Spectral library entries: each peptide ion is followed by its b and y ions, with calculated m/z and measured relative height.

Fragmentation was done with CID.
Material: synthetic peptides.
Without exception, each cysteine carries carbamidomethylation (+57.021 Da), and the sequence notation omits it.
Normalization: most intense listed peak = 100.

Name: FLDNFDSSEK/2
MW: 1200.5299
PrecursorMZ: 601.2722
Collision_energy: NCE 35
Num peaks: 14
261.16 15 b2
276.16 1 y2
363.19 3 y3
376.19 6 b3
450.22 9 y4
490.23 4 b4
565.25 17 y5
637.30 4 b5
712.31 10 y6
752.33 5 b6
826.36 15 y7
941.38 100 y8
1054.47 5 y9
1055.43 4 b9

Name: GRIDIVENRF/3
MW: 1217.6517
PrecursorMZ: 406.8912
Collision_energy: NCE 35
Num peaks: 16
166.09 17 y1
278.17 6 b5 2+
283.14 11 y4 2+
322.19 1 y2
327.70 69 b6 2+
332.67 22 y5 2+
389.22 27 y6 2+
392.22 27 b7 2+
436.23 23 y3
442.24 4 b4
449.24 2 b8 2+
527.29 17 b9 2+
555.32 40 b5
565.27 100 y4
654.39 10 b6
664.34 5 y5

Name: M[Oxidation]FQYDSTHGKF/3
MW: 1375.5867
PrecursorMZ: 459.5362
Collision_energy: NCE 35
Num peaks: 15
166.09 24 y1
244.63 12 y4 2+
295.11 24 b2
338.67 65 y6 2+
351.20 18 y3
396.19 41 y7 2+
423.17 35 b3
477.72 100 y8 2+
488.26 12 y4
542.21 59 b9 2+
589.31 6 y5
606.26 24 b10 2+
615.28 53 y10 2+
676.34 6 y6
701.26 12 b5

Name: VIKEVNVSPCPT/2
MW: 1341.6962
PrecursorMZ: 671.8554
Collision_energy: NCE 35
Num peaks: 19
217.12 3 y2
341.25 1 b3
377.15 7 y3
470.30 3 b4
474.20 12 y4
561.23 93 y5
563.80 2 b10 2+
565.78 2 y10 2+
569.37 12 b5
612.33 11 b11 2+
660.30 3 y6
683.41 4 b6
774.35 14 y7
782.48 100 b7
869.51 15 b8
873.41 1 y8
1002.46 7 y9
1126.59 11 b10
1130.55 4 y10

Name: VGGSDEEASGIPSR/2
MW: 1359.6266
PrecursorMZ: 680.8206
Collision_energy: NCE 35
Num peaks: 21
262.15 1 y2
359.20 100 y3
416.18 4 b5
472.29 6 y4
529.31 17 y5
545.22 2 b6
602.78 2 y12 2+
616.34 21 y6
631.29 3 y13 2+
687.38 12 y7
745.30 7 b8
816.42 12 y8
832.33 3 b9
889.35 5 b10
945.46 9 y9
1002.44 68 b11
1060.49 5 y10
1147.52 1 y11
1186.52 1 b13
1204.54 1 y12
1261.57 1 y13

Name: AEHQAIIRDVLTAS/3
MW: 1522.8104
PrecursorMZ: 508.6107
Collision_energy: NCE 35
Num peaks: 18
177.09 5 y2
201.09 2 b2
278.13 4 y3
325.67 1 b6 2+
338.15 1 b3
391.22 4 y4
437.75 4 y8 2+
460.26 2 b8 2+
466.20 5 b4
490.29 21 y5
494.30 4 y9 2+
517.77 5 b9 2+
567.31 18 b10 2+
623.85 31 b11 2+
650.33 1 b6
662.37 2 y12 2+
674.37 100 b12 2+
709.89 86 b13 2+

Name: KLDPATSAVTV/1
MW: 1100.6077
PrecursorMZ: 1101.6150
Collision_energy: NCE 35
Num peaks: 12
357.21 3 b3
454.27 2 b4
525.30 8 b5
577.32 2 y6
626.35 7 b6
713.38 9 b7
745.41 56 y8
784.42 24 b8
860.44 2 y9
883.49 100 b9
973.52 1 y10
984.54 42 b10

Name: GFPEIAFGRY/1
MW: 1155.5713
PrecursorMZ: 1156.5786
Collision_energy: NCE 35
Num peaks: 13
395.20 4 y3
431.19 3 b4
542.27 6 y4
544.28 8 b5
613.31 10 y5
615.31 13 b6
726.39 100 y6
762.38 11 b7
819.40 4 b8
855.44 4 y7
952.49 17 y8
975.50 97 b9
1099.56 2 y9

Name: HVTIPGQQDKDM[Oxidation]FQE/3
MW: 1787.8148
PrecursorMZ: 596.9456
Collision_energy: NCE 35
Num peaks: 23
237.13 1 b2
276.12 9 y2
367.20 8 b7 2+
407.18 1 y6 2+
423.19 6 y3
431.23 7 b8 2+
451.27 20 b4
488.75 2 b9 2+
528.72 5 y8 2+
548.32 49 b5
552.79 2 b10 2+
570.22 8 y4
605.34 2 b6
610.31 3 b11 2+
669.79 6 y11 2+
683.82 32 b12 2+
733.40 6 b7
757.36 44 b13 2+
813.34 6 y6
821.39 100 b14 2+
861.46 1 b8
928.37 5 y7
1056.43 3 y8

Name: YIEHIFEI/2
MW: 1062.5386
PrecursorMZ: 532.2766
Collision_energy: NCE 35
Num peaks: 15
261.14 8 y2
277.15 12 b2
402.21 5 b6 2+
406.20 1 b3
408.21 8 y3
450.74 1 y7 2+
466.73 83 b7 2+
521.30 3 y4
543.26 2 b4
656.34 12 b5
658.36 4 y5
787.40 16 y6
803.41 40 b6
900.48 1 y7
932.45 100 b7